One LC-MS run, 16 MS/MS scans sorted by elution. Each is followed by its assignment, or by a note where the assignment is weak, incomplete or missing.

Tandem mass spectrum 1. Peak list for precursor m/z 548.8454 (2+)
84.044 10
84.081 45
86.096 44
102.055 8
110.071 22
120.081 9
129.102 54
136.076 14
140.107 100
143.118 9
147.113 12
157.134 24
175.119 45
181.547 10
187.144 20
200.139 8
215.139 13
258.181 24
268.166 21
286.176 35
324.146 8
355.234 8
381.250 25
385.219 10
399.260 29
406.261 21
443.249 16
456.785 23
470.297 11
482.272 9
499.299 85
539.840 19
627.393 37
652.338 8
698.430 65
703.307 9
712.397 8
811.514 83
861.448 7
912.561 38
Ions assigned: 84.081 is imm. K-NH3, 86.096 is imm. L/I, 157.134 is a1, 175.119 is y1, 187.144 is int(TL-CO), 200.139 is int(AK), 215.139 is int(TL), 258.181 is a2, 268.166 is b2-H2O, 286.176 is b2, 381.250 is b3-H2O, 385.219 is y3-NH3, 399.260 is b3, 406.261 is y7++, 456.785 is y8++, 470.297 is b4, 482.272 is y4-NH3, 499.299 is y4, 539.840 is precursor-H2O++, 627.393 is y5, 698.430 is y6, 811.514 is y7, 912.561 is y8
Best hit: K(prop)TLAKPNIR
Certainty: medium
Next best: (prop)-KTLAKPNIR (very low)
The site of the modification is ambiguous.

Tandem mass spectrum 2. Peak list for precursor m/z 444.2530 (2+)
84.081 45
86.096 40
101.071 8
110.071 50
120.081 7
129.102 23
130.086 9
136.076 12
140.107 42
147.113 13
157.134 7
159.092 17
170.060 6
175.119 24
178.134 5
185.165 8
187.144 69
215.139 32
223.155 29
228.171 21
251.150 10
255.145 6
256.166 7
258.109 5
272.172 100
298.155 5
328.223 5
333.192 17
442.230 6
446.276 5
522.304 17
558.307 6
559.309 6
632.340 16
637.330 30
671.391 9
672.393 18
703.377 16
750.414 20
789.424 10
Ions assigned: 84.081 is imm. K-NH3, 86.096 is imm. L/I, 129.102 is y1-H2O, 130.086 is y1-NH3, 147.113 is y1, 157.134 is a1, 159.092 is imm. W, 228.171 is a2, 256.166 is b2, 258.109 is int(AGE), 333.192 is y2, 442.230 is b4, 446.276 is y3, 632.340 is y5, 703.377 is y6
Best hit: K(prop)AGEIWK
Certainty: medium

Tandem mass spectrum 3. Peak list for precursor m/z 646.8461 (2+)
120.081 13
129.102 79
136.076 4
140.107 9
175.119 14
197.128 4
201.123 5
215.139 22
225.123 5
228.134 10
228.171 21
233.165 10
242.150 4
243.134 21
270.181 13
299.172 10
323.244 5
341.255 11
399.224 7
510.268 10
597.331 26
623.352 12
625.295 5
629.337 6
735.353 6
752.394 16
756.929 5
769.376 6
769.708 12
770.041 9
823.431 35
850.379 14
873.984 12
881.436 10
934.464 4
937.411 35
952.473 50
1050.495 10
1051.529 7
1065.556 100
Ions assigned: 129.102 is y1-H2O, 136.076 is imm. Y, 228.134 is b2, 299.172 is b3, 881.436 is y7, 1065.556 is y9
Best hit: LNAIYQN(deam)NLTK
Certainty: very low
Next best: LNAIYQNN(deam)LTK (very low)
The site of the modification is ambiguous.

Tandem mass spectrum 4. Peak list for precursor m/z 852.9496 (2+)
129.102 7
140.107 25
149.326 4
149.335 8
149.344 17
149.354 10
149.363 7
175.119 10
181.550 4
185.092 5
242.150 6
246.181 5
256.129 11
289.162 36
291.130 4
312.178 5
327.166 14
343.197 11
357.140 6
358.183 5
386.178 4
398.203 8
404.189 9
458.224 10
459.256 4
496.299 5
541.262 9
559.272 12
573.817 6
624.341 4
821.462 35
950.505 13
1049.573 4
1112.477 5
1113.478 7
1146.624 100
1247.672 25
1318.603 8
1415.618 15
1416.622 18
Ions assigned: 175.119 is y1, 242.150 is int(GK(prop)), 312.178 is y2, 343.197 is int(TGK(prop)), 458.224 is b4, 496.299 is y4, 541.262 is b5-H2O, 559.272 is b5, 573.817 is y10++, 624.341 is y11++, 821.462 is y7, 950.505 is y8, 1049.573 is y9, 1146.624 is y10, 1247.672 is y11
Best hit: DTGK(prop)TPVEPEVAIHR
Certainty: fairly high
Calculated monoisotopic mass: 1703.8842 Da; Mass error: +0.2 ppm; Residues the ladder does not order: D1-K4, P9-V11, A12-I13

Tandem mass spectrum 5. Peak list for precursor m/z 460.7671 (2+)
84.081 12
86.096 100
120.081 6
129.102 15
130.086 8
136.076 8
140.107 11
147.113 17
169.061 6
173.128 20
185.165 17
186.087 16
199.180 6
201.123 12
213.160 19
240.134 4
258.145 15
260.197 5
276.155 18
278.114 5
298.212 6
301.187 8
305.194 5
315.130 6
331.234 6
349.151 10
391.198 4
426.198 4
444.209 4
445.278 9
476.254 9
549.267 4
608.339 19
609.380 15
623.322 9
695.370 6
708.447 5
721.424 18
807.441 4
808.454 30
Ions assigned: 84.081 is imm. K-NH3, 86.096 is imm. L/I, 120.081 is imm. F, 129.102 is y1-H2O, 130.086 is y1-NH3, 147.113 is y1, 298.212 is b2, 445.278 is b3, 476.254 is y4, 623.322 is y5, 807.441 is y6
Best hit: IK(prop)FPTMK
Certainty: fairly high
Calculated monoisotopic mass: 919.5201 Da; Mass error: -0.5 ppm; Residues the ladder does not order: P4-M6

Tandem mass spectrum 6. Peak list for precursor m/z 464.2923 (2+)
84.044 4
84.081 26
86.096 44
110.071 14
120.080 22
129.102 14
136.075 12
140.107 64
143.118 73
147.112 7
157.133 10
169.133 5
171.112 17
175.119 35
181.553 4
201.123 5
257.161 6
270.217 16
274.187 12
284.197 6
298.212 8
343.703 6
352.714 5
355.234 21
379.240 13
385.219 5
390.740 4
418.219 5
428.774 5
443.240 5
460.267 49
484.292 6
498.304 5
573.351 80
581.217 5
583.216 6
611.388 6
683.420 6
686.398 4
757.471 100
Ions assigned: 86.096 is imm. L/I, 143.118 is a2, 171.112 is b2, 175.119 is y1, 257.161 is y2-NH3, 270.217 is int(K(prop)L-CO), 274.187 is y2, 284.197 is int(VK(prop)), 298.212 is int(K(prop)L), 355.234 is b3, 379.240 is y5++, 428.774 is y6++, 443.240 is y3-NH3, 460.267 is y3, 484.292 is int(K(prop)LW), 573.351 is y4, 757.471 is y5
Best hit: AVK(prop)LWVR
Certainty: fairly high
Calculated monoisotopic mass: 926.5702 Da; Mass error: -0.1 ppm; Residues the ladder does not order: none

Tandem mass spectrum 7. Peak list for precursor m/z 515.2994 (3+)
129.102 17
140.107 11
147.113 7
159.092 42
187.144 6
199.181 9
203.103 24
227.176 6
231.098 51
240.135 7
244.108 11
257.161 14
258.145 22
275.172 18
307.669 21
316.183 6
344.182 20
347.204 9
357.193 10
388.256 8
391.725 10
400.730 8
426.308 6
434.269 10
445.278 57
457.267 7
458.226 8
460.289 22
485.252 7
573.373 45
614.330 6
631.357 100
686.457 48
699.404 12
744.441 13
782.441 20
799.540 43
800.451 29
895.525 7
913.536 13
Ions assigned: 129.102 is y1-H2O, 147.113 is y1, 159.092 is imm. W, 244.108 is int(WG), 257.161 is y2-H2O, 258.145 is y2-NH3, 275.172 is y2, 307.669 is y5-NH3++, 316.183 is y5++, 357.193 is int(LWG), 388.256 is y3, 391.725 is b7-H2O++, 400.730 is b7++, 426.308 is b3, 445.278 is y4, 458.226 is int(K(prop)SAD), 485.252 is int(WGIQ), 614.330 is y5-NH3, 631.357 is y5, 699.404 is b6, 744.441 is y6, 782.441 is b7-H2O, 800.451 is b7, 895.525 is b8-H2O, 913.536 is b8
Best hit: LKK(prop)SADTLWGIQK
Certainty: medium
Next best: LK(prop)KSADTLWGIQK (very low)
The site of the modification is ambiguous.

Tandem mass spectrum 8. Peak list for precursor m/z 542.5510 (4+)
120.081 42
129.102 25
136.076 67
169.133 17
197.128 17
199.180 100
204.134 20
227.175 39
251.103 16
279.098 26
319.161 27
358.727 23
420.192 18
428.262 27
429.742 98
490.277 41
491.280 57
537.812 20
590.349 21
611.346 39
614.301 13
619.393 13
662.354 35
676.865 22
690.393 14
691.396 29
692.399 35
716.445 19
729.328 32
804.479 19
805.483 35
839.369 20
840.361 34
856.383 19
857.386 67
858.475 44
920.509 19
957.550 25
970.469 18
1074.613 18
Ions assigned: 120.081 is imm. F, 129.102 is y1-H2O, 136.076 is imm. Y, 537.812 is y9++, 611.346 is y10++, 676.865 is y11++, 1074.613 is y9
Best hit: EKPLALYMFSSNDKVIK(prop)K
Certainty: very low
Next best: EKPLALYMFSSNDK(prop)VIKK (very low); EKPLALYMFSSNDKVIKK(prop) (very low)
The site of the modification is ambiguous.

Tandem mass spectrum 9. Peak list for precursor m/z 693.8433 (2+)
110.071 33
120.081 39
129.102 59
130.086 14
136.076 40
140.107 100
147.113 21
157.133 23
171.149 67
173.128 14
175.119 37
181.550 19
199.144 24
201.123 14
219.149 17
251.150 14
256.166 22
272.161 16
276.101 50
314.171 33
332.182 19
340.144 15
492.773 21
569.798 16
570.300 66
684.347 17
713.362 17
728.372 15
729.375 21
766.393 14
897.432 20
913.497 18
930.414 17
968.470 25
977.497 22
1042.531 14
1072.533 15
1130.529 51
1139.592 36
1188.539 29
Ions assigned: 110.071 is imm. H, 171.149 is a2, 199.144 is b2, 314.171 is b3, 332.182 is y2, 340.144 is int(MAH), 766.393 is b7, 897.432 is b8, 968.470 is b9, 1188.539 is y10
Best hit: VVDLMAHMASK(prop)E
Certainty: fairly high
Calculated monoisotopic mass: 1385.6683 Da; Mass error: +2.7 ppm; Residues the ladder does not order: L4-H7, K11-E12

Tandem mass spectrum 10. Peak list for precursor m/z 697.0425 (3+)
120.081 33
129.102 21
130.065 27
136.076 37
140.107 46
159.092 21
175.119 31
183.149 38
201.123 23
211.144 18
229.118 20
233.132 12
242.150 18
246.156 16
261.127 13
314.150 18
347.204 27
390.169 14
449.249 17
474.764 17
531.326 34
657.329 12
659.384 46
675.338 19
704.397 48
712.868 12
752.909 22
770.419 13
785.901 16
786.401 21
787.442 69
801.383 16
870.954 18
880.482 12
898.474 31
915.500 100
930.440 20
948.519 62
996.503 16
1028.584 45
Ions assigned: 159.092 is imm. W, 175.119 is y1, 201.123 is int(SL), 233.132 is a2, 242.150 is int(LQ), 246.156 is y2, 261.127 is b2, 347.204 is y3, 390.169 is b3, 449.249 is y7-H2O++, 531.326 is y4, 657.329 is b5-H2O, 659.384 is y5, 675.338 is b5, 770.419 is y6-NH3, 787.442 is y6, 898.474 is y7-NH3, 915.500 is y7, 930.440 is b7-H2O, 1028.584 is y8
Best hit: M(ox)LETK(prop)WSLLQQQK(prop)TAR
Certainty: fairly high
Calculated monoisotopic mass: 2088.1038 Da; Mass error: +0.9 ppm; Residues the ladder does not order: M1-L2, T4-K5, W6-L8

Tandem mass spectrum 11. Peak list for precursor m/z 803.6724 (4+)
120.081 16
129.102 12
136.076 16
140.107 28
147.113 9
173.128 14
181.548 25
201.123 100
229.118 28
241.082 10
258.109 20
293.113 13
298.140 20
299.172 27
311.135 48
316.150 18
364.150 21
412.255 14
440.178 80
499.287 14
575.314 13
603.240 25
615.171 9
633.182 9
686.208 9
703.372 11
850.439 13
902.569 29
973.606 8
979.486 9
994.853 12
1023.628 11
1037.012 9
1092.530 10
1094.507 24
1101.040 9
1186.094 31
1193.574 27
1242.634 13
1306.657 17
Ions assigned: 120.081 is imm. F, 129.102 is y1-H2O, 147.113 is y1, 201.123 is a2, 229.118 is b2, 298.140 is b3-H2O, 299.172 is int(NK(prop)), 316.150 is b3, 412.255 is int(LNK(prop)), 499.287 is int(SLNK(prop)), 575.314 is y5, 703.372 is y6, 850.439 is y7, 979.486 is y8, 994.853 is y26+++, 1037.012 is y18++, 1092.530 is y19-NH3++, 1094.507 is y9, 1101.040 is y19++, 1186.094 is y21++, 1193.574 is y10, 1242.634 is y22++, 1306.657 is y11
Best hit: DLSLNK(prop)LGIQTDDKGHIIVDEFQNTNVK with an M+1 precursor
Certainty: fairly high
Calculated monoisotopic mass: 3209.6568 Da; Residues the ladder does not order: D1-L2, L4-K6, G8-I9, T11-I17, N24-V27

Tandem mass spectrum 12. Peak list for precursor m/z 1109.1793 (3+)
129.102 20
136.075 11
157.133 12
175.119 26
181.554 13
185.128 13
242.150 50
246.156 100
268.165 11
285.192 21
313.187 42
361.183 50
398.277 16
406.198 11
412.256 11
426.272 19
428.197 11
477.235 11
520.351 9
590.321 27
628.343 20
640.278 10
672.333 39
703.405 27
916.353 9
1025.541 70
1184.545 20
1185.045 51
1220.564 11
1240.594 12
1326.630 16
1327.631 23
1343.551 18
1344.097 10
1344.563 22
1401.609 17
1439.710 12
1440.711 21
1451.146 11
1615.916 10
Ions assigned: 157.133 is a2, 175.119 is y1, 185.128 is b2, 242.150 is b3, 246.156 is y2, 268.165 is int(PGL), 285.192 is a4, 313.187 is b4, 361.183 is y3, 398.277 is a5, 426.272 is b5, 428.197 is int(PGLC(cam)), 640.278 is int(PGLC(cam)PD), 672.333 is y6, 1025.541 is y9, 1184.545 is y20++, 1185.045 is y20++ isotope, 1326.630 is y11, 1327.631 is y11 isotope
Best hit: ALGALVDSC(cam)APGLC(cam)PDWESWDPQKPVDN(deam)AR
Certainty: fairly high
Calculated monoisotopic mass: 3324.5180 Da; Mass error: -0.6 ppm; Residues the ladder does not order: A1-L2, V6-A10, P11-S19, W20-D21, P22-K24, P25-D27

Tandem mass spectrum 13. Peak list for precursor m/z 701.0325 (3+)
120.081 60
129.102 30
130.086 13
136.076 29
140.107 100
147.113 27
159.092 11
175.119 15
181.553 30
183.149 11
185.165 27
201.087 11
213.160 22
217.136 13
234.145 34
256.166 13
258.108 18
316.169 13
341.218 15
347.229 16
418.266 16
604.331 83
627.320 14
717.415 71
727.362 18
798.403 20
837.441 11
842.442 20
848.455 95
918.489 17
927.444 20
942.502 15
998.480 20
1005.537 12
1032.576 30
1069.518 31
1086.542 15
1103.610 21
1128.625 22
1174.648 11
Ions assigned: 129.102 is y1-H2O, 130.086 is y1-NH3, 147.113 is y1, 185.165 is a2, 201.087 is int(AE), 213.160 is b2, 234.145 is y2, 256.166 is int(AK(prop)), 258.108 is int(AEG), 316.169 is int(K(prop)M), 341.218 is b3, 347.229 is y3, 418.266 is y4, 604.331 is y6, 627.320 is b12++, 717.415 is y7, 727.362 is b7, 798.403 is b8, 848.455 is y8, 927.444 is b9, 998.480 is b10, 1032.576 is y9, 1069.518 is b11, 1103.610 is y10, 1174.648 is y11
Best hit: IVQAEGEAEAAK(prop)MLGEALSK
Certainty: fairly high
Calculated monoisotopic mass: 2100.0773 Da; Mass error: -0.8 ppm; Residues the ladder does not order: I1-V2, A4-E7, G15-E16

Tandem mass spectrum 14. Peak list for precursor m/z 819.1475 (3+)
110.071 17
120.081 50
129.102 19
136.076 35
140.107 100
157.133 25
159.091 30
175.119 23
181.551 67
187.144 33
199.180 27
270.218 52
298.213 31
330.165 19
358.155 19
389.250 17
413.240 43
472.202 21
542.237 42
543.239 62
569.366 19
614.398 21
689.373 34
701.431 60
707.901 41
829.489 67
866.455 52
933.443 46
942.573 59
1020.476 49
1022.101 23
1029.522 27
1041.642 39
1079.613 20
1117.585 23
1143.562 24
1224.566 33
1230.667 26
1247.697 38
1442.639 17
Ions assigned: 110.071 is imm. H, 157.133 is a1, 175.119 is y1, 270.218 is a2, 298.213 is b2, 413.240 is b3, 614.398 is y6, 701.431 is y7, 707.901 is b11++, 829.489 is y8, 942.573 is y9, 1022.101 is y18++, 1041.642 is y10, 1079.613 is y19++, 1117.585 is b9, 1230.667 is b10
Best hit: K(prop)LDPELHLDIK(prop)VLQSALAAIR
Certainty: medium

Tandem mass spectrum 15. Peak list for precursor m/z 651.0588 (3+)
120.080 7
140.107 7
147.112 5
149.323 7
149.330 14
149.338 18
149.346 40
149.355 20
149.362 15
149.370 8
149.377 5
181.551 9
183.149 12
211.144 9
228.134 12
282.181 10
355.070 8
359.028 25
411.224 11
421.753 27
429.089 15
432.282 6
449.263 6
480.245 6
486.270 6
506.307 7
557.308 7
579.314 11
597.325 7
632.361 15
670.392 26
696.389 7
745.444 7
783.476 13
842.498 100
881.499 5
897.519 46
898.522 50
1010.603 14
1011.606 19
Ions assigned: 120.080 is imm. F, 147.112 is y1, 183.149 is int(PL-CO), 211.144 is int(PL), 228.134 is int(LN), 282.181 is b2, 411.224 is int(PLAE), 421.753 is y8++, 432.282 is y4, 449.263 is b8++, 486.270 is b4, 557.308 is b5, 597.325 is int(PLAESV), 632.361 is y6, 670.392 is b6, 745.444 is y7, 783.476 is b7, 842.498 is y8, 897.519 is b8, 898.522 is b8 isotope, 1010.603 is b9
Best hit: K(prop)PFGAILNLVPLAESVVK
Certainty: low
Next best: (prop)-KPFGAILNLVPLAESVVK (very low)
The site of the modification is ambiguous.

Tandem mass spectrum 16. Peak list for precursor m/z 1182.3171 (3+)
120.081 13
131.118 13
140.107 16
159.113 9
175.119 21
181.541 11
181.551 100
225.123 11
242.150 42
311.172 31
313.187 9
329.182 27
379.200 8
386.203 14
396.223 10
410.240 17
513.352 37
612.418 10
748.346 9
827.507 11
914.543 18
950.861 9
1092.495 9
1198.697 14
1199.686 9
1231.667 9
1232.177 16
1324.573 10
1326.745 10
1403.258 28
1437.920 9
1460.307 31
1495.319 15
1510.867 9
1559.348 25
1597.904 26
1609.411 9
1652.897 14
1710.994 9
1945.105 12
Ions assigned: 120.081 is imm. F, 175.119 is y1, 225.123 is b2-NH3, 242.150 is b2, 311.172 is b3-H2O, 313.187 is int(K(prop)Q), 329.182 is b3, 386.203 is int(SVQA), 410.240 is b4-H2O, 513.352 is y4, 612.418 is y5, 827.507 is y7, 914.543 is y8, 1198.697 is y11, 1231.667 is y21++, 1232.177 is y21++ isotope, 1326.745 is y12, 1495.319 is y26++, 1510.867 is y13, 1559.348 is y27++, 1597.904 is y14, 1710.994 is y15, 1945.105 is y17
Best hit: LQSVQALTEIQEFISFISK(prop)QGNLSSQVPLKR
Certainty: fairly high
Calculated monoisotopic mass: 3543.9301 Da; Mass error: -0.2 ppm; Residues the ladder does not order: L1-Q2, A6-I10, Q11-I14, S15-F16, G21-L23, S25-Q26, P28-K30

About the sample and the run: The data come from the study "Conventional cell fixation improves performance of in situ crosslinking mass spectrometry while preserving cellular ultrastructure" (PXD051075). Organisms in this study: Escherichia coli and Homo sapiens. Recorded for this sample: strain: A549; material: cells; treatment: no fixation; dose: 1 mM labeling reagent; time: 30 min labeling; medium: Ham's F-12K with 10% FBS. Protein cleavage by trypsin. The mass spectrometer used was Orbitrap Eclipse, with HCD as the fragmentation method.